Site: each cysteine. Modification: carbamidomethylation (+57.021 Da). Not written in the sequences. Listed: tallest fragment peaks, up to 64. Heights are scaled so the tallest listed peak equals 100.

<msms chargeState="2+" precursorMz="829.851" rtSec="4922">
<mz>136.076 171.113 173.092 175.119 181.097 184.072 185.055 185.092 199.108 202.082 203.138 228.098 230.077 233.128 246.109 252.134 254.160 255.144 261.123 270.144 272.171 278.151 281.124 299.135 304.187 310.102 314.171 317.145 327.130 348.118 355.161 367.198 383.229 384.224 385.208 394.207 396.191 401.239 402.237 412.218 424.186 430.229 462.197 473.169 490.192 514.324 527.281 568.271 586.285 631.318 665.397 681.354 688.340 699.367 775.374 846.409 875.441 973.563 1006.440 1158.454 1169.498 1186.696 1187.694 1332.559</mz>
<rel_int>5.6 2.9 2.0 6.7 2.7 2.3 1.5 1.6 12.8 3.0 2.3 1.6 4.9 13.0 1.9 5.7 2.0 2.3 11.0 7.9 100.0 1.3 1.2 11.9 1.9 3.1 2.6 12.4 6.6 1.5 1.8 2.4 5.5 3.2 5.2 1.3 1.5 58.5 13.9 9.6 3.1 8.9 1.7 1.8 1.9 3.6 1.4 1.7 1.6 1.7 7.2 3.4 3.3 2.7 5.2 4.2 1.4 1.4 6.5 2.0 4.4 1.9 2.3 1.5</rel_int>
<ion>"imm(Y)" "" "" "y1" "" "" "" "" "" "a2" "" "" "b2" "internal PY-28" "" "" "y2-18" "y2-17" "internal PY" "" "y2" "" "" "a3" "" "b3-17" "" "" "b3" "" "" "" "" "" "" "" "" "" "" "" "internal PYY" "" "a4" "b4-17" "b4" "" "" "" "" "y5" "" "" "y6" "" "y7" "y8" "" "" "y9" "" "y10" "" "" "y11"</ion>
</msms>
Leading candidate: NDPYYCASGPFDPR (confident)
PTMs: only the fixed ones | Intensity explained: 50% | Bond coverage: 10 of 13 | Observed mass: 1657.687 Da | Order not fixed by the main ion series: N1-D2, P10-D12

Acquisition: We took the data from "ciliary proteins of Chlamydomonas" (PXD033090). In terms of species, the sample is from Chlamydomonas reinhardtii. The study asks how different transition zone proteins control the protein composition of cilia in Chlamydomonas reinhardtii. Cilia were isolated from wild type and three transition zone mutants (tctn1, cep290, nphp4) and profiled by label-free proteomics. Conditions of this sample: strain: 21gr (CC-1690, mt+); genotype: wild type; material: cilia. Digest: trypsin. Recorded with HCD fragmentation (instrument: Q Exactive HF).